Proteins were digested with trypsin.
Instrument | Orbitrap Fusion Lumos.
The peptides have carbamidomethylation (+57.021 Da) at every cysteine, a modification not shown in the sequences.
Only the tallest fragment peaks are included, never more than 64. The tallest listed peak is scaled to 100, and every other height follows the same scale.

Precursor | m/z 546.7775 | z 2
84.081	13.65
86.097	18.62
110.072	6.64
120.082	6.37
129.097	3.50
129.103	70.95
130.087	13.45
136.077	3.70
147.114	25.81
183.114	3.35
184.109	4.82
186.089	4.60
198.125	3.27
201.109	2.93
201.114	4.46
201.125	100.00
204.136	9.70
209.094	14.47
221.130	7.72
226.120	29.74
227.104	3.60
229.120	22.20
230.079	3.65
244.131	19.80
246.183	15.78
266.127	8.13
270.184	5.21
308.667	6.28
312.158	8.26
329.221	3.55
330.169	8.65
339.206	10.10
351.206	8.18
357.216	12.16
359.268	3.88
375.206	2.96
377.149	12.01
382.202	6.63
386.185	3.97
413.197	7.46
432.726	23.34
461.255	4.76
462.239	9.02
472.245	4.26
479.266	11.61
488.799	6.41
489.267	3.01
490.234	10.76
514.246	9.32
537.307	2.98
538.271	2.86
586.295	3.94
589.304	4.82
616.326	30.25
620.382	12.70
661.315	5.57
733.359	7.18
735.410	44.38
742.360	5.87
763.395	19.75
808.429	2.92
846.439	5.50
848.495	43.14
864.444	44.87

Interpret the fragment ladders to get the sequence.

The precursor at m/z 546.7775 with charge 2+ has a neutral mass of 1091.540 Da.

y ladder as read from the C-terminus, with water plus a proton (19.018) as the base:
y1 147.114: +128.096 = K
y2 204.136: +57.022 = G
y3 351.206: +147.070 = F
y4 479.266: +128.060 = Q
y5 616.326: +137.060 = H
y6 763.395: +147.069 = F
y7 864.444: +101.049 = T
From the end of the y ladder to the whole peptide (MH+): 228.10 = a mass that would fit D + L/I, or E + V, or M + P, or N + N

In the b series, reading runs from the N-terminus and begins at a proton (1.007):
b2 229.120: +228.113 = a mass that would fit D + L/I, or E + V, or M + P
b3 330.169: +101.049 = T
b ion 742.360: +412.191 = a gap, left open
From: last b ion; to: whole peptide (MH+ - H2O); difference: 332.18 = a gap, left open

Combined: {228.113}TFHQFGK. These steps give only the mass of each gap.

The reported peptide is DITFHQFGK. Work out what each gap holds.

The gap of 228.113 is DI, calculated 228.111.
Total: 1091.540 Da calculated, 1091.540 Da from the precursor.

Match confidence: 99%
Assignments: immonium K-NH3 = 84.081; immonium L/I = 86.097; immonium H = 110.072; immonium F = 120.082; y1-H2O = 129.103; y1-NH3 = 130.087; y1 = 147.114; a2 = 201.125; y2 = 204.136; b2 = 229.120; int. HQ = 266.127; y5++ = 308.667; b3-H2O = 312.158; b3 = 330.169; y3 = 351.206; y6++ = 382.202; int. TFH = 386.185; int. FHQ = 413.197; y7++ = 432.726; y4-H2O = 461.255; y4-NH3 = 462.239; y4 = 479.266; y8++ = 489.267; int. TFHQ = 514.246; precursor-NH3++ = 538.271; y5 = 616.326; b6 = 742.360; y6 = 763.395; y7-H2O = 846.439; y7 = 864.444
Another precursor seems to contribute: DKLDNFIVK/2 at m/z 546.31, with b2 = 244.131; y2 = 246.183; b3 = 357.216; y3 = 359.268; b4 = 472.245; y5 = 620.382; b6 = 733.359; y6 = 735.410; y7 = 848.495